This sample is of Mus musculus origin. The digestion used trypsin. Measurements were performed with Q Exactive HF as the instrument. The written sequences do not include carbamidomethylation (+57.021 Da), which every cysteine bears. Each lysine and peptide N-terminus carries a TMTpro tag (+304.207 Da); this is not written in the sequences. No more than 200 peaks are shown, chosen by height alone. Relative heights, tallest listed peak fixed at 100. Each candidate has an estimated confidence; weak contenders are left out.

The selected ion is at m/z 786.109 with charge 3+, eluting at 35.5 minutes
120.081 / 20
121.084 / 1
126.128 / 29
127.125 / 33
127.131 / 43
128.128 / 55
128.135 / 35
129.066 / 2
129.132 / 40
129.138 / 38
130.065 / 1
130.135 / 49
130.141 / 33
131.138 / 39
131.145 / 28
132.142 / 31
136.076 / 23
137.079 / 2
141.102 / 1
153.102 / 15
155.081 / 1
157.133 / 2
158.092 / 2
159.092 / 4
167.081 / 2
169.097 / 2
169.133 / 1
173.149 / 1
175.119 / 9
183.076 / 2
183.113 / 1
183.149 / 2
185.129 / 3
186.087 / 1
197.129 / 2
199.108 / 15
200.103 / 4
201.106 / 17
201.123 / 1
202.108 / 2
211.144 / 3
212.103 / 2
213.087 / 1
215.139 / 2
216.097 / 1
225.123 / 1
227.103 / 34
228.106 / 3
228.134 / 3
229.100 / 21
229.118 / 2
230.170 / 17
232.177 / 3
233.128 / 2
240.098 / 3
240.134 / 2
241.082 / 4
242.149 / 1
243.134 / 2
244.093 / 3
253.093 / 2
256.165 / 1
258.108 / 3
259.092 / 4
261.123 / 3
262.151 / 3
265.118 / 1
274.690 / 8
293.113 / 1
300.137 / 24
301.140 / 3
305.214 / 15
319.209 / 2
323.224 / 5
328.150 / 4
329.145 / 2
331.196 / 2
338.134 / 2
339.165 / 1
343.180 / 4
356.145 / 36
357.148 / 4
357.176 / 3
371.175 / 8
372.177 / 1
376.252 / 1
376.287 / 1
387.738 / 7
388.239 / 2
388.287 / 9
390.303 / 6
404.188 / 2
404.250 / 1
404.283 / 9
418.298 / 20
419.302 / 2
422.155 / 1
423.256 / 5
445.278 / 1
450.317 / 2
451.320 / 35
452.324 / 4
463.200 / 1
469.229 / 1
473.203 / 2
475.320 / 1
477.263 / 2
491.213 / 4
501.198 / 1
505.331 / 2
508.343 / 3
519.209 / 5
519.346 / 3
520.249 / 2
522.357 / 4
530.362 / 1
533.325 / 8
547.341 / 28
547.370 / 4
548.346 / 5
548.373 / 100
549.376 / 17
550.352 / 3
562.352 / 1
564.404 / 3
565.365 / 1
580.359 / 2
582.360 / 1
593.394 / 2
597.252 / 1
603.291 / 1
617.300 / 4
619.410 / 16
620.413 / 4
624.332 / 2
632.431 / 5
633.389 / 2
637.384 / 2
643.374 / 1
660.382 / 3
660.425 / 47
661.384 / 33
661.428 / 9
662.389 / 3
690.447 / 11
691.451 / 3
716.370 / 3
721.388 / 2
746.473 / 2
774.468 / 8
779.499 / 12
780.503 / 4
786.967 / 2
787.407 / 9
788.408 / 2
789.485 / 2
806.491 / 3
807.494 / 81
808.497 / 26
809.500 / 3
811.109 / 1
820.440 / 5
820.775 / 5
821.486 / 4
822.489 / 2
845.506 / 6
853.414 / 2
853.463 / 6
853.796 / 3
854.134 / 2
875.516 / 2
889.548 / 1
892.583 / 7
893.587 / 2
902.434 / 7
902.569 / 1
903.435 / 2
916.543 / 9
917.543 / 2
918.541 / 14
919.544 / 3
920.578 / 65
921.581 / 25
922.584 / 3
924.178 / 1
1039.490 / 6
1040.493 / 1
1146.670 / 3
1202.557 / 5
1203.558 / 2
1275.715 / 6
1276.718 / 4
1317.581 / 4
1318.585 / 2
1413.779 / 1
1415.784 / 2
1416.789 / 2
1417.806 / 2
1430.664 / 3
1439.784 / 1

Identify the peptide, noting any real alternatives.
LELFLPEEYPMAAPK (very high, 99%)

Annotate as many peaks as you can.
120.081 imm(F), 121.084 imm(F) isotope, 126.128 reporter, 127.125 reporter, 127.131 reporter, 128.128 reporter, 128.135 reporter, 129.132 reporter, 129.138 reporter, 130.135 reporter, 130.141 reporter, 131.138 reporter, 131.145 reporter, 132.142 reporter, 136.076 imm(Y), 137.079 imm(Y) isotope, 141.102 int AP-CO, 169.097 int AP, 183.149 int LP-CO, 199.108 int PE-CO, 201.106 int PM-CO, 202.108 int PM-CO isotope, 211.144 int LP, 215.139 int EL-CO, 225.123 int EL-H2O, 227.103 int PE, 228.106 int PE isotope, 229.100 int PM, 233.128 int YP-CO, 240.134 int AAP, 241.082 int EE-H2O, 243.134 int EL, 259.092 int EE, 261.123 int YP, 265.118 int EY-CO, 274.690 y2(2+), 293.113 int EY, 300.137 int PMA, 301.140 int PMA isotope, 305.214 tag ion, 338.134 int PEE-H2O, 356.145 int PEE, 357.148 int PEE isotope, 371.175 int PMAA, 372.177 int PMAA isotope, 390.303 a1, 418.298 b1, 419.302 b1 isotope, 422.155 int EEY, 451.320 y1, 452.324 y1 isotope, 463.200 int YPMA, 469.229 int LPEE, 519.209 int PEEY, 519.346 a2, 530.362 y2-H2O, 547.341 b2, 548.346 b2 isotope, 548.373 y2, 549.376 y2 isotope, 619.410 y3, 620.413 y3 isotope, 632.431 a3, 660.425 b3, 661.428 b3 isotope, 690.447 y4, 691.451 y4 isotope, 779.499 a4, 780.503 a4 isotope, 789.485 b4-H2O, 807.494 b4, 808.497 b4 isotope, 809.500 b4 2nd isotope, 821.486 y5, 822.489 y5 isotope, 892.583 a5, 893.587 a5 isotope, 902.569 b5-H2O, 918.541 y6, 919.544 y6 isotope, 920.578 b5, 921.581 b5 isotope, 922.584 b5 2nd isotope, 1146.670 b7, 1275.715 b8, 1276.718 b8 isotope

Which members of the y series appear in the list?
y1, y2, y3, y4, y5 and y6.

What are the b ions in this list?
b1, b2, b3, b4, b5, b7 and b8.

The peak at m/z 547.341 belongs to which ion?
What appears at m/z 547.341 is b2, namely the first 2 residues (LE), charge 1+.